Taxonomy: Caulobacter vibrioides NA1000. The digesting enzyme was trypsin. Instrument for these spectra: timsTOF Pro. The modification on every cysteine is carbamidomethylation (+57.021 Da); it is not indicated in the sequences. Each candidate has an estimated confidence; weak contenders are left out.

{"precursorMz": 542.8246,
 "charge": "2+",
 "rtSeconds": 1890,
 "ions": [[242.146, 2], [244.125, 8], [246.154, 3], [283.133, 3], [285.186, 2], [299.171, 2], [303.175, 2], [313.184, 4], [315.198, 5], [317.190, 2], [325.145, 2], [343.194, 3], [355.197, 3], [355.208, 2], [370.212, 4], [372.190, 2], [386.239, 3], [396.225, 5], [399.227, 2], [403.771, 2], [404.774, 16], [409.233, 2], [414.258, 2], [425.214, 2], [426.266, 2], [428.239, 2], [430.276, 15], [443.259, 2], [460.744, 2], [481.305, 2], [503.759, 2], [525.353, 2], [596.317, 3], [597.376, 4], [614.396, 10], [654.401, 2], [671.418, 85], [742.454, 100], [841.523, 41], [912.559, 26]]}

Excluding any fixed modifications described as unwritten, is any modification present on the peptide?
No, none to report.

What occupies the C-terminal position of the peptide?
It is arginine (R).

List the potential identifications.
TAAVAGAILAAR (confidence 99%)

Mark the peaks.
b3 = 244.125 | y2 = 246.154 | int. AVAG = 299.171 | int. AAVA = 313.184 | y3 = 317.190 | b4 = 343.194 | b5-H2O = 396.225 | y4 = 430.276 | y6-NH3 = 597.376 | y6 = 614.396 | y7 = 671.418 | y8 = 742.454 | y9 = 841.523 | y10 = 912.559